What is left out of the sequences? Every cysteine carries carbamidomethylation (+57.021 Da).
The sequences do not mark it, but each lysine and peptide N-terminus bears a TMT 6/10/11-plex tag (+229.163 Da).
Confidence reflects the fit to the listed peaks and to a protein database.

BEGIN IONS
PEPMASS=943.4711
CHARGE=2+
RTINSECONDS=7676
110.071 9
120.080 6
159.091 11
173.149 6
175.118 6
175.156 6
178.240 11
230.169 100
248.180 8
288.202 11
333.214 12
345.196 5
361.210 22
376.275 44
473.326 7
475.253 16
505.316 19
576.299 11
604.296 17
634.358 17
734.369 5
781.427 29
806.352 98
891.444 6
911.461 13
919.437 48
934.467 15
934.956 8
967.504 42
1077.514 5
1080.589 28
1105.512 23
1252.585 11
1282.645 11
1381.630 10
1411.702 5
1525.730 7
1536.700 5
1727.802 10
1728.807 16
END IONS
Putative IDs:
1) MNESDIWFEEK	0.99
Molecular formula: C79[13C]8H130N16[15N]2O26S
Monoisotopic mass: 1884.9333 Da
Explained intensity: 84%
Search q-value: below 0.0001
Protein: Sorting nexin-1 (SNX1, A0ABI8A4Z1)
Position in protein: 301-311
Species: Felis catus
Observed mass: 1884.928 Da
Order not fixed by the main ion series: S4-D5
Explained peaks: [(120.080, "imm(F)"), (159.091, "imm(W)"), (230.169, "cleaved tag"), (333.214, "a1"), (361.210, "b1"), (376.275, "y1"), (475.253, "b2"), (505.316, "y2"), (576.299, "a3"), (604.296, "b3"), (634.358, "y3"), (781.427, "y4"), (806.352, "b5"), (891.444, "a6"), (919.437, "b6"), (934.467, "p-H2O++"), (934.956, "p-NH3++"), (967.504, "y5"), (1077.514, "a7"), (1080.589, "y6"), (1105.512, "b7"), (1252.585, "b8"), (1282.645, "y8"), (1381.630, "b9"), (1411.702, "y9"), (1525.730, "y10")]

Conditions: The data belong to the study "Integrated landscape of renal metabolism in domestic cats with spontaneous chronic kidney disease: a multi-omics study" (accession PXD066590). The sample under study is from Felis catus. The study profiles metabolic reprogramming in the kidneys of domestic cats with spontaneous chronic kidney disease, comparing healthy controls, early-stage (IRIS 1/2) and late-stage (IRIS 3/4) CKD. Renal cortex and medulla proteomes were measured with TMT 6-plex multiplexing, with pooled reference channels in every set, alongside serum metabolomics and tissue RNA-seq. The sample: material: kidney cortex. Proteins were cut into peptides with trypsin. Spectra were acquired on Orbitrap Fusion Lumos.